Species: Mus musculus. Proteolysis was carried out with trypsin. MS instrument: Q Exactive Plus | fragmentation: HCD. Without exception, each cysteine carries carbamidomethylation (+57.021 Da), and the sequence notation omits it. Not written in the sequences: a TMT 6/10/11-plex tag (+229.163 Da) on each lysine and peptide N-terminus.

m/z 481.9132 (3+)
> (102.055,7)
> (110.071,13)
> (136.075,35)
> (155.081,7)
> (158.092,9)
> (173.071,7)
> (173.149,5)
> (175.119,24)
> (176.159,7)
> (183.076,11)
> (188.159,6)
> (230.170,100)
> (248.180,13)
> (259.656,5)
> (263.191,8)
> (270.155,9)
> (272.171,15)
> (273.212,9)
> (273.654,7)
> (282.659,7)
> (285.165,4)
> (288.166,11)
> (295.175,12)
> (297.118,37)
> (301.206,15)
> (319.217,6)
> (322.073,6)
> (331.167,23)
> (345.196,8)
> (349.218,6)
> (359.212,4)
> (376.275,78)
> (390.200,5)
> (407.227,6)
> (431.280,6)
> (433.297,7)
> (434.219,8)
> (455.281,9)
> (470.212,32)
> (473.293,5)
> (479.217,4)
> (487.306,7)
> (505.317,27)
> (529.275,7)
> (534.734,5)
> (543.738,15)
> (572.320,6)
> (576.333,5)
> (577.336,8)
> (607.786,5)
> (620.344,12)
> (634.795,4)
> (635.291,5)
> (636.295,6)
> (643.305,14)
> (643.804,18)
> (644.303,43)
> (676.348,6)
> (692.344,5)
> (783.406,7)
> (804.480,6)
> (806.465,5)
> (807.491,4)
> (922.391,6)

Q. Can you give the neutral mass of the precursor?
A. That works out to 1442.718 Da: (m/z − 1.00728) × 3.

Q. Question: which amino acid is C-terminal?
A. Lysine (K)

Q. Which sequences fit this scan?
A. CRDYDEK (confidence 99%)

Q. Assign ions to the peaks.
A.
| m/z | ion |
|---|---|
| 102.055 | Imm-E |
| 136.075 | Imm-Y |
| 230.170 | cleaved tag |
| 273.654 | b2++ |
| 331.167 | b3++ |
| 376.275 | y1+ |
| 390.200 | b1+ |
| 470.212 | b5++ |
| 487.306 | y2-H2O+ |
| 505.317 | y2+ |
| 529.275 | b2-NH3+ |
| 534.734 | b6++ |
| 620.344 | y3+ |
| 644.303 | b3-NH3+ |
| 783.406 | y4+ |
| 922.391 | b5-NH3+ |

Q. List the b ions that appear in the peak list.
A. b1, b2, b3, b5 and b6.

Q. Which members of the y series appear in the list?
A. y1, y2, y3 and y4.

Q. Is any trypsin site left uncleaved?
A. No cut occurred after R2, so the count is 1.